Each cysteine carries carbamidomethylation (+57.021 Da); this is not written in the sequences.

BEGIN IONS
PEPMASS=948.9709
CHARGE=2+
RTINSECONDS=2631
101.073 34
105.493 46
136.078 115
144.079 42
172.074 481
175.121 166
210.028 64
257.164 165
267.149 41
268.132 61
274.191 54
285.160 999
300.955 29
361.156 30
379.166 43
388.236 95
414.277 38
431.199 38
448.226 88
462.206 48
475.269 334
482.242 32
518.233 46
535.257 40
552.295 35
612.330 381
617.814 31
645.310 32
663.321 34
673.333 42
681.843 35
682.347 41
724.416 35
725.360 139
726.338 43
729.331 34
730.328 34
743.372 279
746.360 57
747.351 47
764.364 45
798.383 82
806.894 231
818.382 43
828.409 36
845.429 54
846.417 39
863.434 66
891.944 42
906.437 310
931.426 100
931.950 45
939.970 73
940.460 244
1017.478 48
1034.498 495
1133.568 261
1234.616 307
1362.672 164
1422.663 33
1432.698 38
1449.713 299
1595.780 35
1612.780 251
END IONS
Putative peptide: NGIYSQTVQYMHSNVR
Probability: 0.99
Mods: none
Mass error: +17.1 ppm
Backbone bonds with an ion: 15 of 15
Precursor neutral mass: 1895.927 Da
Peaks accounted for: 101.073 immonium Q, 136.078 immonium Y, 144.079 a2, 172.074 b2, 175.121 y1, 257.164 a3, 267.149 b3-18, 268.132 b3-17, 274.191 y2, 285.160 b3, 361.156 internal-YSQ-18, 379.166 internal-YSQ, 388.236 y3, 431.199 b4-17, 448.226 b4, 475.269 y4, 518.233 b5-17, 535.257 b5, 612.330 y5, 617.814 y10^2+, 645.310 b6-18, 663.321 b6, 673.333 y11-17^2+, 681.843 y11^2+, 682.347 y11^2+ isotope, 725.360 y12^2+, 726.338 y6-17, 743.372 y6, 746.360 b7-18, 764.364 b7, 798.383 y13-17^2+, 806.894 y13^2+, 845.429 b8-18, 846.417 b8-17, 863.434 b8, 891.944 y15^2+, 906.437 y7, 939.970 precursor-18^2+, 940.460 precursor-17^2+, 1017.478 y8-17, 1034.498 y8, 1133.568 y9, 1234.616 y10, 1362.672 y11, 1422.663 b12, 1449.713 y12, 1612.780 y13

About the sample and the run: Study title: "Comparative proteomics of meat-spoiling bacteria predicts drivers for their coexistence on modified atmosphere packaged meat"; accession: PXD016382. Sample conditions: material: bacterial cells; medium: meat simulation medium; time: exponential growth phase. Digestion of the proteins employed trypsin. Spectra from Q Exactive HF-X, fragmentation method HCD.